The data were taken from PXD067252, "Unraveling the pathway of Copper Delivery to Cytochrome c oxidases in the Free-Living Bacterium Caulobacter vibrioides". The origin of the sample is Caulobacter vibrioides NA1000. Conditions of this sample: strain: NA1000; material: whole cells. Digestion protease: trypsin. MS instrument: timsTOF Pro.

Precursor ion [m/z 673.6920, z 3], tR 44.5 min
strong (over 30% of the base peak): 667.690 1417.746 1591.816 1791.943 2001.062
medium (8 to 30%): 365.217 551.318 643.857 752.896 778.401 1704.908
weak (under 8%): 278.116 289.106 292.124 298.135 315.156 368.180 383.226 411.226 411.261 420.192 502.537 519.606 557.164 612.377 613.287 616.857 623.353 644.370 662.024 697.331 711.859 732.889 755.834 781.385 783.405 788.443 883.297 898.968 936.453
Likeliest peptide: QVSLSSMGQSILDLASARR
How sure: 0.90
PTMs: none
Formula: C83H147N27O29S
Calculated mass: 2018.0579 Da
Cleavages seen: 8 of 18
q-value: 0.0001
From protein: Protein-glutamate methylesterase/protein-glutamine glutaminase 1 (cheB1, O87717)
Position in protein: 326-344
Protein's organism: Caulobacter vibrioides
Order not shown by the fragments: Q1-V2, G8-Q9, S10-L12, D13-R19
Peak assignments:
m/z 788.443: y7+
m/z 551.318: y10++
m/z 643.857: y12++
m/z 1417.746: y13+
m/z 752.896: y14++
m/z 1591.816: y15+
m/z 1704.908: y16+
m/z 1791.943: y17+
m/z 298.135: b3-NH3+
m/z 411.226: b4-NH3+
m/z 667.690: p-H2O+++